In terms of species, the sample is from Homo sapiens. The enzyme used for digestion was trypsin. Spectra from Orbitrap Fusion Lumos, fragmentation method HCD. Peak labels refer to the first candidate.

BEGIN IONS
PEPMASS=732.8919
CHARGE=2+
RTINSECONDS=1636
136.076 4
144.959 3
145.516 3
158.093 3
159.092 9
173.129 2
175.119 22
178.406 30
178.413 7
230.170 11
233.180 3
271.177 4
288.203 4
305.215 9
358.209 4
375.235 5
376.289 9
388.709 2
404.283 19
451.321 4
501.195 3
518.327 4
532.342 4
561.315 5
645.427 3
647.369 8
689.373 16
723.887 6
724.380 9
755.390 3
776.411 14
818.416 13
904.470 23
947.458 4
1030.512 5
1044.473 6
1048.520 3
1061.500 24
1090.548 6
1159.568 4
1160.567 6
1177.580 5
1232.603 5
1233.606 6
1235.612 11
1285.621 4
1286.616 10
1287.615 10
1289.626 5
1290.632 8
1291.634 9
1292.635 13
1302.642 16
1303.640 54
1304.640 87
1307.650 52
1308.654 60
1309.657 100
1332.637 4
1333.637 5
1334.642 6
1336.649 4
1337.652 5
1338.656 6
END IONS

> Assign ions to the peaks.
175.12,y1
288.20,y2
375.24,y3
561.32,y4
689.37,y5
818.42,y6
947.46,y7
1061.50,y8
404.28,b1
518.33,b2
647.37,b3
776.41,b4
904.47,b5
1090.55,b6
1177.58,b7
158.09,y1-17
271.18,y2-17
358.21,y3-17
1044.47,y8-17
1159.57,b7-18
376.29,a1
723.89,parent-18^2+
724.38,parent-17^2+
501.20,int NEEQ
159.09,W immonium
305.22,tag ion

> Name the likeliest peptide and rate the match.
[TMTpro]-VNEEQWSLR
P(correct): 99%
Not ruled out: none found